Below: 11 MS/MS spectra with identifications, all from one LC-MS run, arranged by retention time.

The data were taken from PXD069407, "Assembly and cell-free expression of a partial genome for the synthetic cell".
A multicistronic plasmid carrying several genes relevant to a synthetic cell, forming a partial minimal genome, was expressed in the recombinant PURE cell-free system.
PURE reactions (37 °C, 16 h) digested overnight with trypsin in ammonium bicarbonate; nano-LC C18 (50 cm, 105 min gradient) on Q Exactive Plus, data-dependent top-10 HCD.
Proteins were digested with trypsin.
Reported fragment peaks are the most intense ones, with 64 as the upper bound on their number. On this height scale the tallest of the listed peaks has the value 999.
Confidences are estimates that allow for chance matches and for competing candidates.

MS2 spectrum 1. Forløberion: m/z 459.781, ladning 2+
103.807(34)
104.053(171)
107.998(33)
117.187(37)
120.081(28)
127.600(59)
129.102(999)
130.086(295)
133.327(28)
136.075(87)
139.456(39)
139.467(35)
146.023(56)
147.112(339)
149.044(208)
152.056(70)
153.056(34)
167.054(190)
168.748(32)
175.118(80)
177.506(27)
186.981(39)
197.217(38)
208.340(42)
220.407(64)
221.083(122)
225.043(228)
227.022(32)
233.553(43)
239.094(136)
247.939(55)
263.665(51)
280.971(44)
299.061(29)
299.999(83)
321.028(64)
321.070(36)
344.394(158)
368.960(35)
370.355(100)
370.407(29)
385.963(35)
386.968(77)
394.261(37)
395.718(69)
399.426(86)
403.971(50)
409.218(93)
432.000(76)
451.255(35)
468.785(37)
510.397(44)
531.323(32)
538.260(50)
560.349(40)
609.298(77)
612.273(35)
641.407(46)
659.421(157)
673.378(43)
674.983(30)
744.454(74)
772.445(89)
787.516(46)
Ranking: {"MKVRASVK": "almost certain, 99%"}
Assignments:
104.053,Imm-M
129.102,y1-H2O
130.086,y1-NH3
147.112,y1
394.261,y7++
560.349,y5
641.407,y6-H2O
659.421,y6
673.378,b6
744.454,a7
772.445,b7
787.516,y7

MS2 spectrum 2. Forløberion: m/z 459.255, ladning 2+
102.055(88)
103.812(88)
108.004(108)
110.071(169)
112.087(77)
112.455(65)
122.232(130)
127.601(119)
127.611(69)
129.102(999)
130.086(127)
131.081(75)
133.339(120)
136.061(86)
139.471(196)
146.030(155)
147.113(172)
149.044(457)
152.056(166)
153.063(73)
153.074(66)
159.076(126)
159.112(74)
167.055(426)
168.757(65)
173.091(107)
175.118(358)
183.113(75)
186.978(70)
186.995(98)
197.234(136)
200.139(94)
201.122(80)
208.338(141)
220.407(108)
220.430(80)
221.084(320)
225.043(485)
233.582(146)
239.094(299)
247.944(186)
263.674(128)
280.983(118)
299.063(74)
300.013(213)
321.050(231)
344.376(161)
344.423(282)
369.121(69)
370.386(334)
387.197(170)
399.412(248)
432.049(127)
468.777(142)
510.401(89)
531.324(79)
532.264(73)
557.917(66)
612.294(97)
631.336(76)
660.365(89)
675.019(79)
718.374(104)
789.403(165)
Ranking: {"KASVEIDR": "highly likely, 90%"}
Assignments:
102.055,Imm-E
112.087,Imm-R-NH3
175.118,y1
183.113,b2-NH3
200.139,b2
532.264,y4
631.336,y5
718.374,y6
789.403,y7

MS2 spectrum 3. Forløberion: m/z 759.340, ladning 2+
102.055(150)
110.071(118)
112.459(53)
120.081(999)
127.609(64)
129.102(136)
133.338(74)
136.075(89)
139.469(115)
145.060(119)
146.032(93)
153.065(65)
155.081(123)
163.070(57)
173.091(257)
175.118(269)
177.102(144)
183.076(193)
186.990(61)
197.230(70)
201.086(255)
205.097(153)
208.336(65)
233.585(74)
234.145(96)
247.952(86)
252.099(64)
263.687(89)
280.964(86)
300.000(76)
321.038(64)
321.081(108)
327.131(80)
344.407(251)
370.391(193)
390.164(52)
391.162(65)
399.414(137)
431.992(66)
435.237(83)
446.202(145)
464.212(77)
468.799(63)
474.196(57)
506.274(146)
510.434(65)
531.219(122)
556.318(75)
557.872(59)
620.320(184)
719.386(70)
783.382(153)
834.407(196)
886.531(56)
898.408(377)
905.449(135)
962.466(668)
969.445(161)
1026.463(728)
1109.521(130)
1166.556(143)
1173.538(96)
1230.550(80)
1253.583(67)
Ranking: {"EASGFGADYNAM[Oxidation]IR": "almost certain, 99%"}
Assignments:
102.055,a1
120.081,Imm-F
136.075,Imm-Y
145.060,internal SG
173.091,a2
175.118,y1
177.102,internal GF-CO
183.076,b2-H2O
201.086,b2
205.097,internal GF
327.131,b4-H2O
391.162,internal FGAD
435.237,y3
446.202,internal NAM[Oxidation]I
474.196,b5-H2O
506.274,y4
531.219,b6-H2O
556.318,y5-CH4SO
620.320,y5
719.386,y6-CH4SO
783.382,y6
834.407,y7-CH4SO
898.408,y7
905.449,y8-CH4SO
962.466,y9-CH4SO
969.445,y8
1026.463,y9
1166.556,y11-CH4SO
1173.538,y10
1230.550,y11
1253.583,y12-CH4SO

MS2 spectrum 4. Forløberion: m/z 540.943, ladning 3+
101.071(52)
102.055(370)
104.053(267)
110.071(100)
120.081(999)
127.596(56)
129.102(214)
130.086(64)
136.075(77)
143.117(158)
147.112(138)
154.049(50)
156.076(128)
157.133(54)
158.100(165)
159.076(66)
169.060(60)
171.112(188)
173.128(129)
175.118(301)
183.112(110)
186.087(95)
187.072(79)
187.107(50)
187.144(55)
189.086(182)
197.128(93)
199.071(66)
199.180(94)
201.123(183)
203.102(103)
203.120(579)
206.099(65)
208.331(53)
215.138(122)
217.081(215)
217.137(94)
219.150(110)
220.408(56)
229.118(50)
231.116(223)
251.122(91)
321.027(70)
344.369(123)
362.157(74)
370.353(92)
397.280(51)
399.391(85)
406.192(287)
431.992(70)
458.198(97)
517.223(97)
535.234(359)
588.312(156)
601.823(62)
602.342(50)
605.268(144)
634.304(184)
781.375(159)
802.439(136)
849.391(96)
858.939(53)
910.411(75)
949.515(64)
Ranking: {"VALIENAEFVEGSDK": "almost certain, 99%"}
Assignments:
102.055,Imm-E
120.081,Imm-F
129.102,y1-H2O
130.086,y1-NH3
143.117,a2
147.112,y1
171.112,b2
397.280,b4
406.192,y4
517.223,y5-H2O
535.234,y5
634.304,y6
781.375,y7
910.411,y8

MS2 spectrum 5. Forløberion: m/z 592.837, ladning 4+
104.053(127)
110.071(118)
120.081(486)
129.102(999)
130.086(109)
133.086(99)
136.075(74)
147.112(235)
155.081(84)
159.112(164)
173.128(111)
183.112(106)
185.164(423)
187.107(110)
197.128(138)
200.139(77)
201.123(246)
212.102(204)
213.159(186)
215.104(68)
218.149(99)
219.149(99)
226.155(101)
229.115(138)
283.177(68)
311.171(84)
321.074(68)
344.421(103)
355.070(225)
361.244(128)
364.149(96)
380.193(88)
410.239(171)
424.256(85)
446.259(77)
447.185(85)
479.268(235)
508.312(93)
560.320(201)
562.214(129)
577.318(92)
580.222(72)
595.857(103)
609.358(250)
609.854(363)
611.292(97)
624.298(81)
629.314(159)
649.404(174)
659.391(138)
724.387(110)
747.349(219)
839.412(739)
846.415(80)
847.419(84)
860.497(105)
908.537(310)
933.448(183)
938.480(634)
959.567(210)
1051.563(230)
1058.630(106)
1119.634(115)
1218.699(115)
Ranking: {"MKPKPVQVPGGVVLVDDTFTIK": "almost certain, 99%"}
Assignments:
104.053,Imm-M
120.081,Imm-F
129.102,y1-H2O
130.086,y1-NH3
147.112,y1
212.102,internal PGG
311.171,internal VPGG
361.244,y3
364.149,internal DTF
410.239,internal PGGVV
424.256,internal PVQV
446.259,b8-NH3++
508.312,y4
560.320,b11++
609.358,y5
609.854,b12++
649.404,internal PKPVQV
659.391,b13++
724.387,y6
839.412,y7
908.537,b8
938.480,y8
1051.563,y9
1119.634,b11
1218.699,b12
Probably mixed in: VEDATLVLSVGDEVEAK/3 at m/z 591.98, with y2 218.149, b6 629.314, y7 747.349, y8 846.415, y9 933.448

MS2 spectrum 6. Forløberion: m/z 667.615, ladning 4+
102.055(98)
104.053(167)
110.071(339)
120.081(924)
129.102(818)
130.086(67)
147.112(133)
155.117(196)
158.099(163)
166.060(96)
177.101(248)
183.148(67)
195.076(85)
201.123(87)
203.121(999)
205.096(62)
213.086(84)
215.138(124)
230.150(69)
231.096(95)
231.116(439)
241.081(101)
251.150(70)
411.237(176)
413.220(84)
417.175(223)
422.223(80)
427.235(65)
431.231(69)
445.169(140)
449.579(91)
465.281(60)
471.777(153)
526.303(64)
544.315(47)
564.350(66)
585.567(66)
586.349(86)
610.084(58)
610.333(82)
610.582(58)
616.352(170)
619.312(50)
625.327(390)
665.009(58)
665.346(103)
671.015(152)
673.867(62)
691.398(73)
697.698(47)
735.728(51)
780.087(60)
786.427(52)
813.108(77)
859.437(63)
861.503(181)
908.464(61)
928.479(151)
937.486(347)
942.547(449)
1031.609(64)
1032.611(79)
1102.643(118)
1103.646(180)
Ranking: {"MVVTLIHPIAMDDGLRFAIREGGR": "highly likely, 90%"}
Assignments:
102.055,Imm-E
104.053,Imm-M
110.071,Imm-H
120.081,Imm-F
201.123,internal VT
203.121,a2
215.138,internal TL
231.116,b2
251.150,internal IH
411.237,y11+++
413.220,b4-H2O
431.231,b4
449.579,y12+++
465.281,internal TLIH
526.303,b5-H2O
544.315,b5
610.084,y22++++
610.333,y22++++ iso1
610.582,y22++++ iso2
616.352,y11++
625.327,y17+++
671.015,y18+++
673.867,y12++
780.087,y21+++
813.108,y22+++
928.479,y17-H2O++
937.486,y17++

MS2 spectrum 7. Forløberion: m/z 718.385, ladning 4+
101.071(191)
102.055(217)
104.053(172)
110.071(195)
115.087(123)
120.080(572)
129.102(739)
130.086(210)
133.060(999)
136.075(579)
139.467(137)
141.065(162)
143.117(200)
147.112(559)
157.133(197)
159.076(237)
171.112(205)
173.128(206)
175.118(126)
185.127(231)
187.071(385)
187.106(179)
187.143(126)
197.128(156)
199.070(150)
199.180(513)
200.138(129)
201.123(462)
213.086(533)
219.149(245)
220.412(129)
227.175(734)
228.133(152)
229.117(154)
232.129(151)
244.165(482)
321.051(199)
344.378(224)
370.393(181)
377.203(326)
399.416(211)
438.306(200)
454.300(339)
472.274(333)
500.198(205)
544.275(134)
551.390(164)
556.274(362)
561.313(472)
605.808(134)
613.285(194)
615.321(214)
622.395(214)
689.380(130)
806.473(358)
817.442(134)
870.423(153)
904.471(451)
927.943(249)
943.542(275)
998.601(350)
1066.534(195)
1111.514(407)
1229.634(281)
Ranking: {"YGLNIKPVILAADGSEPDLSQQALTEK": "highly likely, 90%"}
Assignments:
101.071,Imm-Q
102.055,Imm-E
129.102,y1-H2O
130.086,y1-NH3
136.075,Imm-Y
147.112,y1
377.203,y3
438.306,internal IKPV
472.274,y4-H2O
544.275,b5-NH3
615.321,y11++
689.380,y6
817.442,y7
904.471,y8
998.601,b9
1229.634,y11

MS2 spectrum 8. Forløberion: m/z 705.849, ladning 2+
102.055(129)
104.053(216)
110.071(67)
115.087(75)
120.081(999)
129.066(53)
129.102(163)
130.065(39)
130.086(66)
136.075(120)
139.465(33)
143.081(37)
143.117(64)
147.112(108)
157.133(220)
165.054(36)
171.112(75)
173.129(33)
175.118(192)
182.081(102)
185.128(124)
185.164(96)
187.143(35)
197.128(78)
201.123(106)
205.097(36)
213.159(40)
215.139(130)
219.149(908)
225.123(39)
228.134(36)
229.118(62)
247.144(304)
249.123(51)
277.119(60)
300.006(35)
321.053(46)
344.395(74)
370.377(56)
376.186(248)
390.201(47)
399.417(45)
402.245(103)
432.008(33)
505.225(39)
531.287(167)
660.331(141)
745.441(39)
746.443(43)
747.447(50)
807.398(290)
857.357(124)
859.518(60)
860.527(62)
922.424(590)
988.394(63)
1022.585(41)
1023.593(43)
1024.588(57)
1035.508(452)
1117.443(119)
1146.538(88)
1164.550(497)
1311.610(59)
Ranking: {"VFELDFEENLR": "almost certain, 99%"}
Assignments:
102.055,Imm-E
120.081,Imm-F
175.118,y1
201.123,internal LD-CO
219.149,a2
228.134,internal NL
229.118,internal LD
247.144,b2
249.123,internal FE-CO
277.119,internal FE
376.186,b3
390.201,internal FEL
402.245,y3
505.225,internal FELD
531.287,y4
660.331,y5
807.398,y6
922.424,y7
1035.508,y8
1146.538,y9-H2O
1164.550,y9
1311.610,y10

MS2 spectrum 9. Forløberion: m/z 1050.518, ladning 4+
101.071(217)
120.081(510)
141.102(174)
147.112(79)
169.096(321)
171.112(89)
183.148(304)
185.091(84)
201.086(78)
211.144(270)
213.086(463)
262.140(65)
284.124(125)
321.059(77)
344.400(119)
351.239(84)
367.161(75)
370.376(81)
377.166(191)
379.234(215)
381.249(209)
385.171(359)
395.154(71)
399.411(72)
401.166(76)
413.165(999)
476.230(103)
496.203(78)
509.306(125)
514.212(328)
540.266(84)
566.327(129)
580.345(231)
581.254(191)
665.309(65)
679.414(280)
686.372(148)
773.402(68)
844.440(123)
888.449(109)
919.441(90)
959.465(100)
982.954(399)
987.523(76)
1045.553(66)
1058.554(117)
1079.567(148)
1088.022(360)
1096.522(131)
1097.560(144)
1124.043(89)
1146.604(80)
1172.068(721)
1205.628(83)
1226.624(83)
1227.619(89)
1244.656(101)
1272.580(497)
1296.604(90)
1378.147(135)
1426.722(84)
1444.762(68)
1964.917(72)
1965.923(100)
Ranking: {"IGQPLAVSTETFVTPDAEPAPLPAEEIEAEHDASPLVDDK": "highly likely, 90%"}
Assignments:
101.071,Imm-Q
120.081,Imm-F
147.112,y1
171.112,b2
262.140,y2
284.124,internal PDA
377.166,y3
379.234,internal PAPL
381.249,internal PLAV
385.171,internal TPDA
413.165,internal PDAE
476.230,y4
509.306,b5
540.266,internal PAEEI
580.345,b6
581.254,internal PDAEPA
679.414,b7
686.372,y6
773.402,y7
844.440,y8
959.465,y9
982.954,y18++
1079.567,b11-H2O
1088.022,y20++
1096.522,y10
1172.068,y22++
1227.619,b12-NH3
1244.656,b12
1296.604,y12
1378.147,y26++
1444.762,b14
1964.917,y18
1965.923,y18 iso1

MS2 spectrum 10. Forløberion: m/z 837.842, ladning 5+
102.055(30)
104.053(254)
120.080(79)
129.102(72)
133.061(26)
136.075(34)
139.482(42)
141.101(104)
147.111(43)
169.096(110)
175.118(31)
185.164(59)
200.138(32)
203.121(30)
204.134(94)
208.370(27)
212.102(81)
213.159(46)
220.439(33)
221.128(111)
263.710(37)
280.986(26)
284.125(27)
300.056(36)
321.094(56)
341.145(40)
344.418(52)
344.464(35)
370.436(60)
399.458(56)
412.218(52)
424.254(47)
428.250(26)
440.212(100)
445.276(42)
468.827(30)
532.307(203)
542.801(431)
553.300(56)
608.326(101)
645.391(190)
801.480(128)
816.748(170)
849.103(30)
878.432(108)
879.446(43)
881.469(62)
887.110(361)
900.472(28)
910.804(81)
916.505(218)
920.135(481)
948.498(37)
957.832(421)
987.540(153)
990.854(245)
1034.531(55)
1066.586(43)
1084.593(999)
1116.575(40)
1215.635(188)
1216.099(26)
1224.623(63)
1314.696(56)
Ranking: {"TFNEFFVRPLRDEVRPIDTDPNVLVMPADGVISQLGK": "highly likely, 90%"}
Assignments:
102.055,Imm-E
104.053,Imm-M
120.080,Imm-F
129.102,y1-H2O
141.101,internal PA-CO
147.111,y1
169.096,internal PA
185.164,internal VL-CO
204.134,y2
212.102,internal PN
213.159,internal VL
221.128,a2
284.125,internal PAD
341.145,internal PADG
424.254,internal PNVL
428.250,y4-NH3
440.212,internal PADGV
445.276,y4
532.307,y5
542.801,y11++
553.300,internal PADGVI
608.326,y12++
645.391,y6
801.480,y8
816.748,b20+++
849.103,b21+++
887.110,b22+++
916.505,y9
920.135,b23+++
957.832,b24+++
987.540,y10
990.854,b25+++
1034.531,b26+++
1066.586,y11-H2O
1084.593,y11
1116.575,b18++
1215.635,y12
1216.099,b20-NH3++
1224.623,b20++
1314.696,y13

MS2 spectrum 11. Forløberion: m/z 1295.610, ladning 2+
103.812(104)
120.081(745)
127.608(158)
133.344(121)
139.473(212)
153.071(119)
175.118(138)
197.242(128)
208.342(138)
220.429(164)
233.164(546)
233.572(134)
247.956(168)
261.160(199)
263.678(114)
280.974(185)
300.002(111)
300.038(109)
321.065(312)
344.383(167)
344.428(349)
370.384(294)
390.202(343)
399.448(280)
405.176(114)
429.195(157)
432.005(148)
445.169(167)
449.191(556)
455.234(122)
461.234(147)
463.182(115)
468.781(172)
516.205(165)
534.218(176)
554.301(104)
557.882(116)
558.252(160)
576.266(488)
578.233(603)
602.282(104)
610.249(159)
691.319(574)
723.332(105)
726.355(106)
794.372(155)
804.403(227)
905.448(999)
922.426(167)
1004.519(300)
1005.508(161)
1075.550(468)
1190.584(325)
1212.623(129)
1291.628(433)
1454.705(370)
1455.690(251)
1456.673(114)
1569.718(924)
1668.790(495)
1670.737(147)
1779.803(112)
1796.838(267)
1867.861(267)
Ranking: {"FIEADFAQVDYTDAVTILENCGR": "almost certain, 99%"}
Assignments:
120.081,Imm-F
175.118,y1
233.164,a2
261.160,b2
390.202,b3
405.176,internal ADFA
429.195,internal IEAD
449.191,y4
461.234,b4
463.182,internal EADF
558.252,b5-H2O
576.266,b5
578.233,y5
691.319,y6
723.332,b6
794.372,b7
804.403,y7
905.448,y8
922.426,b8
1004.519,y9
1075.550,y10
1190.584,y11
1291.628,y12
1454.705,y13
1569.718,y14
1668.790,y15
1779.803,y16-NH3
1796.838,y16
1867.861,y17